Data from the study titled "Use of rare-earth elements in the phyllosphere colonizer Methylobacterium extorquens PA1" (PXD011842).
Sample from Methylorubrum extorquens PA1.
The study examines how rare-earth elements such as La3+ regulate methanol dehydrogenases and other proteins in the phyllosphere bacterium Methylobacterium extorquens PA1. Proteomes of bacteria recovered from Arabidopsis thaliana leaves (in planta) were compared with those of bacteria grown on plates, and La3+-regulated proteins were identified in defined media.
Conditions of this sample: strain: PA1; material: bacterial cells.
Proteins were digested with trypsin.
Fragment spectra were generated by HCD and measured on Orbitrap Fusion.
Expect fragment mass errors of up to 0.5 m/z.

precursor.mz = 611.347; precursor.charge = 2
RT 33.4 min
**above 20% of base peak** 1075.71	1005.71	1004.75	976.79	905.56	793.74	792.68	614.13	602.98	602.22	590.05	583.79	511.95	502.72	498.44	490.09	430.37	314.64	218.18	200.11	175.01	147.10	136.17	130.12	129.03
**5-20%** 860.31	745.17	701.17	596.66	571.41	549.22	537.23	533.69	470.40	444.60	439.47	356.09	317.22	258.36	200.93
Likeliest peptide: ITRYEELVAK (prob. 0.90)
Calculated monoisotopic mass: 1220.6765 Da | Intensity explained: 40% | Cleavages seen: 4 of 9 | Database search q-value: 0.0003 | Order not shown by the fragments: I1-E6
Labelled peaks:
- 1004.75: b8
- 1075.71: b9
- 147.10: y1
- 218.18: y2
- 905.56: b7
- 602.22: parent-H2O++
- 430.37: y4
- 1005.71: b8 iso1
- 136.17: immonium Y
- 317.22: y3